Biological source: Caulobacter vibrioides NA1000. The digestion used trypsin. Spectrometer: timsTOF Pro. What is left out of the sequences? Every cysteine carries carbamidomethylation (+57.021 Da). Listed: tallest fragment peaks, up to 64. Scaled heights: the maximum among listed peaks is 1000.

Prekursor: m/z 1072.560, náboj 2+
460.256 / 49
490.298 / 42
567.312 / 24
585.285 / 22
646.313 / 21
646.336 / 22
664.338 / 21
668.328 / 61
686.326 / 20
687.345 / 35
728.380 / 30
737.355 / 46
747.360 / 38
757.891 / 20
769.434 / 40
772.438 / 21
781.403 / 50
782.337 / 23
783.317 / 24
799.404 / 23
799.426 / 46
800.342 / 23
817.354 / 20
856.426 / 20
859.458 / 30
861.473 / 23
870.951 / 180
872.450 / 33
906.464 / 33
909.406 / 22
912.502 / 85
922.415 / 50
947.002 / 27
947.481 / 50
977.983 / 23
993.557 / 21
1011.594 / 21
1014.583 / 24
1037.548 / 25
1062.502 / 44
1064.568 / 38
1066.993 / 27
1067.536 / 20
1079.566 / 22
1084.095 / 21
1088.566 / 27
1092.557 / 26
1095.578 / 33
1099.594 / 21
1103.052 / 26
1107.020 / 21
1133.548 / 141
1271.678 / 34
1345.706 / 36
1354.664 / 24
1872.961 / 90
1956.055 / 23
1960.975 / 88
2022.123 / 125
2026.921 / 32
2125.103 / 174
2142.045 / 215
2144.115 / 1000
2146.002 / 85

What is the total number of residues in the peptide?
Length: 21 residues.

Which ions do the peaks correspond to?
460.256 y_4 | 646.313 y_6 +GQ[Deamidated] | 747.360 y_7 +T | 947.481 y_9 +SL | 1062.502 y_10 +D | 1133.548 y_11 +A | 1345.706 y_13 +LV | 1872.961 y_18 | 585.285 b_6 | 686.326 b_7 +T | 799.426 b_8 +I | 912.502 b_9 +L | 664.338 y_13-H2O++ | 668.328 b_7-H2O | 781.403 b_8-H2O | 993.557 b_10-H2O | 2144.115 precursor

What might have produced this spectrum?
IASPSETILVADSLTGQ[Deamidated]DAVR
How sure: 95%
Alternative assignments: nothing close

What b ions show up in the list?
b6, b7, b8 and b9.

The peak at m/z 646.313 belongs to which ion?
At m/z 646.313 the ion is y_6, which denotes the last 6 residues (GQDAVR), charge 1+.

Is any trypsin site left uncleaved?
No missed sites.

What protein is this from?
Signal recognition particle protein (srp, A0A0H3CCF4), residues 212 to 232.